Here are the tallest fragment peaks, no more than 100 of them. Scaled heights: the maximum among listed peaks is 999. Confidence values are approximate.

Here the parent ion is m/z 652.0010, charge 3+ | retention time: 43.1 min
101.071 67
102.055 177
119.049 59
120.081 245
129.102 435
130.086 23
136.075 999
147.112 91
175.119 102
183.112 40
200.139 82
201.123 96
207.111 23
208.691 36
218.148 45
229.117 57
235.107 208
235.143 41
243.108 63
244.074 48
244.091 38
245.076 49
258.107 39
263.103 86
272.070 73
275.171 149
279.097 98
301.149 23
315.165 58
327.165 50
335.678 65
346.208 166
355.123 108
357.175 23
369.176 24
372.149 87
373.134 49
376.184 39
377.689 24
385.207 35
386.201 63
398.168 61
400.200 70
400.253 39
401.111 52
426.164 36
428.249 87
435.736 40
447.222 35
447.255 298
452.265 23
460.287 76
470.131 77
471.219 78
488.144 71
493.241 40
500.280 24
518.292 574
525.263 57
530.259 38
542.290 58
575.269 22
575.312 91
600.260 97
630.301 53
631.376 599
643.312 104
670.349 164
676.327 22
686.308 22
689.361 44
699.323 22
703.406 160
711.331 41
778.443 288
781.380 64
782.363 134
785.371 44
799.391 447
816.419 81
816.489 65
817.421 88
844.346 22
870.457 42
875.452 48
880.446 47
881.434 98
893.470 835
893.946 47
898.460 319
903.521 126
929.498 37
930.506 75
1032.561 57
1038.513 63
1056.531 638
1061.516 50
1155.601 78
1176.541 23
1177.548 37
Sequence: AKDINQEVYN[Deamidated]FLATAGAK
Confidence: 0.99
Calculated mass: 1952.9844 Da; Precursor mass error: -1.6 ppm; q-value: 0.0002; From protein: Aconitate hydratase, mitochondrial (ACO2, Q99798); Protein's organism: Homo sapiens; Neutral mass: 1952.981 Da; Stretches of unproven order: A1-K2
Peak annotations:
m/z 136.075: immonium Y
m/z 893.470: y9
m/z 1056.531: y10
m/z 631.376: y7
m/z 518.292: y6
m/z 799.391: b7
m/z 129.102: y1-H2O
m/z 898.460: b8
m/z 447.255: y5
m/z 778.443: y8
m/z 120.081: immonium F
m/z 235.107: int N[Deamidated]F-CO
m/z 102.055: immonium E
m/z 346.208: y4
m/z 670.349: b6
m/z 275.171: y3
m/z 782.363: b7-NH3
m/z 881.434: b8-NH3
m/z 279.097: int YN[Deamidated]
m/z 201.123: y2-NH3
m/z 147.112: y1
m/z 428.249: b4
m/z 372.149: int NQE
m/z 263.103: int N[Deamidated]F
m/z 200.139: b2
m/z 1155.601: y11
m/z 471.219: int DINQ
m/z 400.200: b7^2
m/z 101.071: immonium Q
m/z 335.678: b6^2
m/z 781.380: b7-H2O
m/z 243.108: int NQ
m/z 1038.513: y10-H2O
m/z 315.165: b3
m/z 542.290: b5
m/z 229.117: int DI
m/z 525.263: b5-NH3
m/z 327.165: b6-NH3^2
m/z 1061.516: b9
m/z 875.452: y9-H2O
m/z 880.446: b8-H2O
m/z 218.148: y2
m/z 183.112: b2-NH3
m/z 376.184: int N[Deamidated]FL
m/z 400.253: a4
m/z 258.107: int QE
m/z 426.164: int YN[Deamidated]F
m/z 447.222: int N[Deamidated]FLA
m/z 500.280: y6-H2O
m/z 130.086: y1-NH3
m/z 301.149: int ATAG
m/z 357.175: int QEV
m/z 1176.541: b10

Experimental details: The sample derives from Homo sapiens. Sample details: material: right atrium biopsy; clinical group: mitral valve regurgitation; fraction: 12. Proteolytic enzyme: trypsin. The peptide ions were fragmented by HCD; the mass spectrometer was Q Exactive.